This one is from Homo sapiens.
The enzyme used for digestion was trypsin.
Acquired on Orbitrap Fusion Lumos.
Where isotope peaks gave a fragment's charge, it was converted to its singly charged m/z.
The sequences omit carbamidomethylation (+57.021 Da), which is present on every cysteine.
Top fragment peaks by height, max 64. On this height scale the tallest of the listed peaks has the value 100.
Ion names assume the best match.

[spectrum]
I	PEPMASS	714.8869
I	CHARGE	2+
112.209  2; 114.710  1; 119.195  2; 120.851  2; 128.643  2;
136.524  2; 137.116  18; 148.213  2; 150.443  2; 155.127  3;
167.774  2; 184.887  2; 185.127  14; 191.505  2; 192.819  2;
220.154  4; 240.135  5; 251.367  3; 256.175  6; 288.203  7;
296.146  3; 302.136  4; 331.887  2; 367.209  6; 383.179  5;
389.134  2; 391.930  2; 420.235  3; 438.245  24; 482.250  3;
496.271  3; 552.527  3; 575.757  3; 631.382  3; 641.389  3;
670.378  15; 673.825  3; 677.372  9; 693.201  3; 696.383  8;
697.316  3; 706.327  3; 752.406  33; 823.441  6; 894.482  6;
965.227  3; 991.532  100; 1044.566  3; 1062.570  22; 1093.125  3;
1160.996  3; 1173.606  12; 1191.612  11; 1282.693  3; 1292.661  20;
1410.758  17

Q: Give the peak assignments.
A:
m/z 155.127: y1 +K[Label:13C(6)15N(2)]
m/z 256.175: y2 +T
m/z 752.406: y7
m/z 823.441: y8 +A
m/z 894.482: y9 +A
m/z 991.532: y10 +P
m/z 496.271: y10^2+
m/z 1062.570: y11 +A
m/z 1191.612: y12 +E
m/z 1292.661: y13 +T
m/z 367.209: b3 +K[Label:13C(6)15N(2)]TE
m/z 438.245: b4 +A
m/z 677.372: b7 +PAA
m/z 1044.566: b11
m/z 1173.606: b12 +E
m/z 137.116: y1-H2O
m/z 220.154: b2-H2O
m/z 420.235: b4-H2O
m/z 240.135: int APA
m/z 302.136: int TEA

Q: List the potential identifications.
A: K[Label:13C(6)15N(2)]TEAPAAPAAQETK[Label:13C(6)15N(2)]
ID confidence: 99%
Competing matches: none in contention

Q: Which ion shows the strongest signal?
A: Ion y10 is the peak at m/z 991.532: the last 10 residues (PAAPAAQETK), charge 1+.